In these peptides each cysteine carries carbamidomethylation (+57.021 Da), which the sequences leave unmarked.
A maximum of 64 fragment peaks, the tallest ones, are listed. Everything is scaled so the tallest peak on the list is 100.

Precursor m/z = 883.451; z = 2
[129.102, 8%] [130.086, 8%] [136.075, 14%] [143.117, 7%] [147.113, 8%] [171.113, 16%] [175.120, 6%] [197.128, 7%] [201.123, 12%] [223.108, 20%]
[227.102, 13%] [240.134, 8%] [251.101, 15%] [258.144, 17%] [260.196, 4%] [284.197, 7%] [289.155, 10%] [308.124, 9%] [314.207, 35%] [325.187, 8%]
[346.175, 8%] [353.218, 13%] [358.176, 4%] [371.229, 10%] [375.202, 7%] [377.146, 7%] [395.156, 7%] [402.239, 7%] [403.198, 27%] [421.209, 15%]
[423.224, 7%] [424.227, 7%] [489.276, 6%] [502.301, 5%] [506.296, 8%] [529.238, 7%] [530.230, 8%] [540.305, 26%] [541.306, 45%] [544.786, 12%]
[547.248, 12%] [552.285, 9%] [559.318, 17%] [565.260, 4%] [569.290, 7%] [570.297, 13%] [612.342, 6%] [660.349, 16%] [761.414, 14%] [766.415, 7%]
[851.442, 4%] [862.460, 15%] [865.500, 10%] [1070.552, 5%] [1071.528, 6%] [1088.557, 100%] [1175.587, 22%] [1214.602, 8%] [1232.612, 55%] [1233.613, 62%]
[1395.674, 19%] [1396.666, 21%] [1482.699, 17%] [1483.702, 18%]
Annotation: 129.102 -> y1-H2O | 130.086 -> y1-NH3 | 136.075 -> imm Y | 143.117 -> a2 | 147.113 -> y1 | 171.113 -> b2 | 201.123 -> IS internal | 223.108 -> SY-CO internal | 227.102 -> PE internal | 240.134 -> GIS-H2O internal | 251.101 -> SY internal | 258.144 -> GIS internal | 260.196 -> y2 | 284.197 -> b3 | 308.124 -> SYG internal | 314.207 -> y3-NH3 | 353.218 -> b4-H2O | 371.229 -> b4 | 395.156 -> SYGS internal | 421.209 -> GISY internal | 423.224 -> y9-NH3^2+ | 502.301 -> y5 | 544.786 -> y11^2+ | 559.318 -> y6 | 761.414 -> y8 | 862.460 -> y9 | 1070.552 -> y11-H2O | 1071.528 -> y11-NH3 | 1088.557 -> y11 | 1175.587 -> y12 | 1214.602 -> y13-H2O | 1232.612 -> y13 | 1233.613 -> y13 isotope | 1395.674 -> y14 | 1396.666 -> y14 isotope | 1482.699 -> y15 | 1483.702 -> y15 isotope
Top candidate: IGISYGSPETTTGGNALK 99%
Chemical formula: C76H124N20O28 | Monoisotopic mass: 1764.8894 Da | Share of listed intensity explained: 70%

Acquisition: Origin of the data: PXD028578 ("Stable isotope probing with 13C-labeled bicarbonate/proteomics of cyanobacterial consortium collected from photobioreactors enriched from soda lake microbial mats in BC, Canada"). Digestion: trypsin. Fragmentation was carried out by HCD, with Q Exactive as the instrument.